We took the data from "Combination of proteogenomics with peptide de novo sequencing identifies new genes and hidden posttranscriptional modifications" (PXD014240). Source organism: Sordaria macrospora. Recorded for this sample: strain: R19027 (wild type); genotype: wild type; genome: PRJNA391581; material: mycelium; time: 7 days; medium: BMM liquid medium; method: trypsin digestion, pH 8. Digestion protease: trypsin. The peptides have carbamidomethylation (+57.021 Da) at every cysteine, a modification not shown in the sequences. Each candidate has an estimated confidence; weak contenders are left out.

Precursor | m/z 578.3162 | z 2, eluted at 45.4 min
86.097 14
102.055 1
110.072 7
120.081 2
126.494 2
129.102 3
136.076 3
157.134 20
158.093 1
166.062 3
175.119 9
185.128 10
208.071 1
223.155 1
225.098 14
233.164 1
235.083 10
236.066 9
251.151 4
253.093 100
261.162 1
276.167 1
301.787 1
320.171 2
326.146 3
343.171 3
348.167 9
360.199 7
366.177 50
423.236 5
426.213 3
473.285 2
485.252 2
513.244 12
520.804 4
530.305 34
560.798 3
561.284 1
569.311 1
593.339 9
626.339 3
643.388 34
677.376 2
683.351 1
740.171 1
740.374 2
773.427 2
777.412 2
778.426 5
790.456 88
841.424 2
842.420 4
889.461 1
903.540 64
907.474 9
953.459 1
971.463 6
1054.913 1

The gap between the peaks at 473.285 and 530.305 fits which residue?
Peak-to-peak difference 57.020; matches glycine (G), residue mass 57.021.

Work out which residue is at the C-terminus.
It is arginine (R).

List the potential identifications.
- DHLFLGIGQR (99%)

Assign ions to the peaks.
175.12 y1; 360.20 y3; 473.29 y4; 530.31 y5; 643.39 y6; 790.46 y7; 903.54 y8; 520.80 y9++; 253.09 b2; 366.18 b3; 513.24 b4; 683.35 b6; 158.09 y1-NH3; 343.17 y3-NH3; 773.43 y7-NH3; 235.08 b2-H2O; 348.17 b3-H2O; 778.43 b7-H2O; 225.10 a2; 485.25 a4; 569.31 p-H2O++; 223.16 HL-CO internal; 233.16 LF-CO internal; 251.15 HL internal; 261.16 LF internal; 86.10 imm(L/I); 110.07 imm(H); 120.08 imm(F)
Probable co-eluting peptide: ALETM(ox)GLFTR, 2+, precursor 577.80. Ions: 185.13 b2; 276.17 y2; 423.24 y3; 593.34 y5; 740.37 y6; 841.42 y7